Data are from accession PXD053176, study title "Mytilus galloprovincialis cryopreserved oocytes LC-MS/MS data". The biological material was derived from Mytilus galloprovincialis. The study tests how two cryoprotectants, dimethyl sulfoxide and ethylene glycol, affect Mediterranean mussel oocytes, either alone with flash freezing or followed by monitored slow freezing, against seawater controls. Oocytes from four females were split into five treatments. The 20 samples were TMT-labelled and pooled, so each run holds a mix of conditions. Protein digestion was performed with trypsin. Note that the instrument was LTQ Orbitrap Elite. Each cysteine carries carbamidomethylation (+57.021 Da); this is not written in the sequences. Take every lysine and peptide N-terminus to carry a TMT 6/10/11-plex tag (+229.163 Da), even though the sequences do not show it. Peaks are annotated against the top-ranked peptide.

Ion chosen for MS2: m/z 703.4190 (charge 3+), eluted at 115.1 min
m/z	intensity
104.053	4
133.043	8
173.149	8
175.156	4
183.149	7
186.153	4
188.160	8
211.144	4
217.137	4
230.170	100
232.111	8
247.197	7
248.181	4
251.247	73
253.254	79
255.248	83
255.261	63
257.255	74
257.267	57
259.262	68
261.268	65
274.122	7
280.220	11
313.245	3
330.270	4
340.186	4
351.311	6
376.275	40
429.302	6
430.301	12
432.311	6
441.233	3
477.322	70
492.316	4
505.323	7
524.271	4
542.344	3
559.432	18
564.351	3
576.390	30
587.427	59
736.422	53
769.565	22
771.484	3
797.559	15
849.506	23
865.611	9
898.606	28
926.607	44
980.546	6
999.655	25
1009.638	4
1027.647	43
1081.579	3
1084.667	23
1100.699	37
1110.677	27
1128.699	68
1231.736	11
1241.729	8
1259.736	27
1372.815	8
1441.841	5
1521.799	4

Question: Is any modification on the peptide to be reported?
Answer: No.

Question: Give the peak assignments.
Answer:
376.28,y1
477.32,y2
576.39,y3
736.42,y4
849.51,y5
980.55,y6
1081.58,y7
1521.80,y11
587.43,b1
797.56,b3
926.61,b4
1027.65,b5
1128.70,b6
1259.74,b7
1372.82,b8
1009.64,b5-H2O
505.32,b5-H2O++
1110.68,b6-H2O
1241.73,b7-H2O
559.43,a1
769.57,a3
898.61,a4
999.66,a5
1100.70,a6
340.19,PLE internal
441.23,PLET internal
104.05,M immonium
133.04,C(cam) immonium
230.17,intact tag

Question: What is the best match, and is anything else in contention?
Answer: KPLETTMLCVTK (prob. 99%)

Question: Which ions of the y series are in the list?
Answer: y1, y2, y3, y4, y5, y6, y7 and y11.

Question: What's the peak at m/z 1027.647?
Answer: Assignment for m/z 1027.647: b5, i.e. the first 5 residues (KPLET), charge 1+.

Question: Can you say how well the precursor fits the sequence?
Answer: By calculation the m/z is 703.4191, which means an error of -0.1 ppm.

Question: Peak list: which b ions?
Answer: b1, b3, b4, b5, b6, b7 and b8.